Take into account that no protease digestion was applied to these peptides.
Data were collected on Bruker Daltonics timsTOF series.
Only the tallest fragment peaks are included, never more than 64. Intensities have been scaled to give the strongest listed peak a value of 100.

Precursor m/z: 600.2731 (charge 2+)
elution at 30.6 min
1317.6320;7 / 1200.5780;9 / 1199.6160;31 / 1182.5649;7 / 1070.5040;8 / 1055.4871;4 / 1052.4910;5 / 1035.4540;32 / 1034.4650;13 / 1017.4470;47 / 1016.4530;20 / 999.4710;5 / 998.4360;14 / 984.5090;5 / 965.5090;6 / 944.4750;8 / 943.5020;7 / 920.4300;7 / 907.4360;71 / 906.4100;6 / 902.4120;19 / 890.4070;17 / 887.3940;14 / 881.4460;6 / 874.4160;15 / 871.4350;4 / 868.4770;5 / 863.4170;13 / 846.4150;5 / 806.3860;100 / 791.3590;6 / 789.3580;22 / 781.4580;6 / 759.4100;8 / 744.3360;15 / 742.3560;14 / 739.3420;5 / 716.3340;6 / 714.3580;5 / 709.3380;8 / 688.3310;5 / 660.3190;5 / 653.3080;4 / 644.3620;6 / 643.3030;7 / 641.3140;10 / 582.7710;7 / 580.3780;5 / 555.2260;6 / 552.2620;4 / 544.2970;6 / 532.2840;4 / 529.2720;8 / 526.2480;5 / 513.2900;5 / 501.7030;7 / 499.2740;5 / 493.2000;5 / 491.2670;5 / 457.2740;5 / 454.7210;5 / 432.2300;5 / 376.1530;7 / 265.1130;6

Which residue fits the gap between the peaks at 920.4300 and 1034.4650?
With a residue mass of 114.0429, asparagine (N) matches the gap of 114.0350.

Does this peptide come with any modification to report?
No reportable modification.

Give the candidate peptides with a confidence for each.
EYTPRSWNF, near certain

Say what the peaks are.
265.1130: a2, 376.1530: b3-H2O, 641.3140: internal-PRSWN, 709.3380: y5, 716.3340: b6-H2O, 789.3580: y6-NH3, 806.3860: y6, 890.4070: y7-NH3, 902.4120: b7-H2O, 907.4360: y7, 920.4300: b7, 1016.4530: b8-H2O, 1017.4470: b8-NH3, 1034.4650: b8, 1052.4910: y8-H2O, 1070.5040: y8

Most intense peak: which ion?
The signal at m/z 806.3860 corresponds to y6, namely the last 6 residues (PRSWNF), charge 1+.